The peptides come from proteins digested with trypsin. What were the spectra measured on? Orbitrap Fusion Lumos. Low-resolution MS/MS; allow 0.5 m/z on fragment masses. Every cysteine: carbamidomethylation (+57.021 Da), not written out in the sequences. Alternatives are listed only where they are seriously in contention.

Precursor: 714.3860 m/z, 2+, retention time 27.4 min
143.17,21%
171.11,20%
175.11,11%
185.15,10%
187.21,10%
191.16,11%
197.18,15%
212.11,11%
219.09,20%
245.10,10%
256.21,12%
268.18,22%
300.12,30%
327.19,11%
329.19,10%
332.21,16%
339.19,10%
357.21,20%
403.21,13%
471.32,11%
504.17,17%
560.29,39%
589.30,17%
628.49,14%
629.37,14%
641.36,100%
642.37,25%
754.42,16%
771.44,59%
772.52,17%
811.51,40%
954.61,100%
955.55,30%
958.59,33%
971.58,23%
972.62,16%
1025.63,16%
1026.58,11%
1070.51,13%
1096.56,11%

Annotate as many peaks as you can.
* 175.11 = y1 +R
* 628.49 = y6
* 954.61 = y10
* 1096.56 = y12 +AA
* 219.09 = b2 +AF
* 332.21 = b3 +L
* 256.21 = y2-H2O
* 191.16 = a2
* 403.21 = y3 or b4
* 1025.63 = y11 or b12
* 955.55 = y10 13C

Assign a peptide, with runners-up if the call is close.
AFLAAPSAAPGAEVR
Certainty: 0.99